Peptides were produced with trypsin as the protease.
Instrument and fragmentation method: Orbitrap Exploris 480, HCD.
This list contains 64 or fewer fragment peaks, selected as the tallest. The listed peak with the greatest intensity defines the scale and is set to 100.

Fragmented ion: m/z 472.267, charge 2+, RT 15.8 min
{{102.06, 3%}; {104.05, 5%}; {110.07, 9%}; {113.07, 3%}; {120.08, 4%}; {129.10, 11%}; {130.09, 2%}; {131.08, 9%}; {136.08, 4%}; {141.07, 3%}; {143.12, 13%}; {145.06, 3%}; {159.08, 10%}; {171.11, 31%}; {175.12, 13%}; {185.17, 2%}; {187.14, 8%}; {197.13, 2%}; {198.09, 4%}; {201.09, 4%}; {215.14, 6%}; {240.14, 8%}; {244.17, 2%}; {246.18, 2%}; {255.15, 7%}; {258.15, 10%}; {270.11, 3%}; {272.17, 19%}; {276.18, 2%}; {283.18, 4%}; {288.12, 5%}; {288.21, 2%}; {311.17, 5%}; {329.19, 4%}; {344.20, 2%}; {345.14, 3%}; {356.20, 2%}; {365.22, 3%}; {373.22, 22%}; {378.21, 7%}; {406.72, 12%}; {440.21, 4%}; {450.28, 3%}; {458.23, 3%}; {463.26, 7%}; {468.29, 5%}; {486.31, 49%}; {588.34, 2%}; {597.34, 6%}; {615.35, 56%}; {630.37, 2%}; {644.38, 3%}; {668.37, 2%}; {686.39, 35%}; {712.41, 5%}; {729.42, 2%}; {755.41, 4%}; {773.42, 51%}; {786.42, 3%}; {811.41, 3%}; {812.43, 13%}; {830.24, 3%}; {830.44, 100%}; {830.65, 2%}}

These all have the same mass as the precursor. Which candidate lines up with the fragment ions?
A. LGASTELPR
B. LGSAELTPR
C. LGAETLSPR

B, LGSAELTPR.

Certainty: confident
Peak identities: 830.44 -> y8 | 615.35 -> y5 | 773.42 -> y7 | 486.31 -> y4 | 686.39 -> y6 | 171.11 -> b2 | 373.22 -> y3 | 272.17 -> y2 | 812.43 -> y8-H2O | 143.12 -> a2 | 175.12 -> y1 | 406.72 -> y8-H2O 2+ | 159.08 -> int. SA | 258.15 -> b3 | 131.08 -> int. SA-CO | 240.14 -> b3-H2O | 187.14 -> int. LT-CO | 463.26 -> prec-H2O 2+ | 378.21 -> y7-H2O 2+ | 255.15 -> y2-NH3 | 597.34 -> y5-H2O | 215.14 -> int. LT | 288.12 -> int. SAE | 311.17 -> b4-H2O | 468.29 -> y4-H2O | 440.21 -> b5-H2O | 755.41 -> y7-H2O | 201.09 -> int. AE | 102.06 -> immonium E | 270.11 -> int. SAE-H2O | 458.23 -> b5 | 345.14 -> int. GSAE | 141.07 -> int. SA-H2O | 145.06 -> int. GS | 668.37 -> y6-H2O | 356.20 -> y3-NH3 | 197.13 -> int. LT-H2O